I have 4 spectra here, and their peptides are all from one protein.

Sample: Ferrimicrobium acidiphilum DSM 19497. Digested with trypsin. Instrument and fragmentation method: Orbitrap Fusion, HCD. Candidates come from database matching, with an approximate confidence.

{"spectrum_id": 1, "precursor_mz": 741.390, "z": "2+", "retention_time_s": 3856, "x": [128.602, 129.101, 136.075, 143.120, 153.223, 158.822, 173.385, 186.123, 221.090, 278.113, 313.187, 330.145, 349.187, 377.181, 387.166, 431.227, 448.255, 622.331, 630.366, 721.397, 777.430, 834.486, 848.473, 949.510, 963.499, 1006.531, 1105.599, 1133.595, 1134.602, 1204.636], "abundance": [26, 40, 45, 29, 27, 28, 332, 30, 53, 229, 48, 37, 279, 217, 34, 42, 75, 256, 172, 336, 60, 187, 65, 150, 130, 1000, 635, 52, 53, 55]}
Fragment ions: y10 (1006.531), y11 (1105.599), y7 (721.397), a4 (349.187), y6 (622.331), b3 (278.113), b4 (377.181), y8 (834.486), y9 (949.510), b2 (221.090), internal GGVV (313.187), imm(Y) (136.075)
Possible peptides:
#1 YGGVVGDIVGFAATR [99%]

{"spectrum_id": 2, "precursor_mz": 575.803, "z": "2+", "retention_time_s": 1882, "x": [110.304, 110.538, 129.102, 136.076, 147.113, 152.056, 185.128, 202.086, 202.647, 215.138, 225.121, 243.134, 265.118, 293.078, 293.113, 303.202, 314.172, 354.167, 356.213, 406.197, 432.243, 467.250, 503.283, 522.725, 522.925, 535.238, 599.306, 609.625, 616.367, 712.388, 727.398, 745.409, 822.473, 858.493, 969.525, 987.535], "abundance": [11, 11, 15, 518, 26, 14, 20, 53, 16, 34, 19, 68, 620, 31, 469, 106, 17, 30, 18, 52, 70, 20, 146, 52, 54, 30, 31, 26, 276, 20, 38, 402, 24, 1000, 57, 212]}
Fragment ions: y8 (858.493), a2 (265.118), imm(Y) (136.076), b2 (293.113), y7 (745.409), y6 (616.367), y9 (987.535), y5 (503.283), y3 (303.202), y4 (432.243), internal EL (243.134), y9-H2O (969.525), b3 (406.197), y7-H2O (727.398), internal EL-CO (215.138), b4 (535.238), y1 (147.113), internal LA (185.128), internal EL-H2O (225.121), internal ELA (314.172), y1-H2O (129.102)
Possible peptides:
#1 YELELAEGVK [99%]

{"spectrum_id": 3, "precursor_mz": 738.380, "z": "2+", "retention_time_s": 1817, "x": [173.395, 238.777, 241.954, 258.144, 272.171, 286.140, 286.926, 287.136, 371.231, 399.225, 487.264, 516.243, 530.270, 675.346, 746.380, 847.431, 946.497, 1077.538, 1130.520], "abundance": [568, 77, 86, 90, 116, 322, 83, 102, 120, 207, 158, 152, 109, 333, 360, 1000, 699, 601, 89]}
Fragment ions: y8 (847.431), y9 (946.497), y10 (1077.538), y7 (746.380), y6 (675.346), b3 (286.140), b4 (399.225), y4 (487.264), a4 (371.231), y2 (272.171), b5 (530.270), a3 (258.144)
Possible peptides:
#1 GDLLMVTATSSQPR [99%]

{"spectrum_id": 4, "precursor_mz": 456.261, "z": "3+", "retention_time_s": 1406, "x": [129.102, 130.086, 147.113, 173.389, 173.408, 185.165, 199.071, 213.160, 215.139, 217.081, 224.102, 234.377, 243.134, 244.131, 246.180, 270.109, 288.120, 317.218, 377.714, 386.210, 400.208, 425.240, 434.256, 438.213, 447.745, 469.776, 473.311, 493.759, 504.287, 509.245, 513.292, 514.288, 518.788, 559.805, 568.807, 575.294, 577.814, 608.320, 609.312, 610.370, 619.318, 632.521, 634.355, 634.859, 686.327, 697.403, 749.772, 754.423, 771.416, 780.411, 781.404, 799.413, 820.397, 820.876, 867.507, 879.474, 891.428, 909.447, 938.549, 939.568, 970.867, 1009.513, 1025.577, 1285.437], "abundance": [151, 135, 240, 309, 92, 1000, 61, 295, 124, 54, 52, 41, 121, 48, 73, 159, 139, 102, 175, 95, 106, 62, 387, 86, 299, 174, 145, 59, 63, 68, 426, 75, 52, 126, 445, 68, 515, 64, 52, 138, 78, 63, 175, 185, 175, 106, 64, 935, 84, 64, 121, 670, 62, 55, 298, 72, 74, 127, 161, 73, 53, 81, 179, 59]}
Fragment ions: a2 (185.165), y8 (754.423), y12++ (577.814), y12-H2O++ (568.807), y11++ (513.292), y9++ (434.256), b9++ (447.745), y9 (867.507), b2 (213.160), y1 (147.113), y13++ M+1 (634.859), y11 (1025.577), y13++ (634.355), y8++ (377.714), y10++ (469.776), y10 (938.549), internal ESA-H2O (270.109), y1-H2O (129.102), y5 (473.311), internal ESA (288.120), y6 (610.370), y1-NH3 (130.086), internal LE-CO (215.139), internal LE (243.134), y7 (697.403), y3 (317.218), y2 (246.180), y11-H2O++ (504.287), internal ES-H2O (199.071), internal ES (217.081)
Possible peptides:
#1 VLESALGSHGVAVK [99%]

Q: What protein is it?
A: DNA translocase SpoIIIE (spoIIIE, A0A0D8FYH9).

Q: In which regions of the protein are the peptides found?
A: YGGVVGDIVGFAATR (137-151), VLESALGSHGVAVK (311-324), YELELAEGVK (337-346), GDLLMVTATSSQPR (632-645).

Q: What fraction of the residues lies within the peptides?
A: 53 of 762 residues (7%).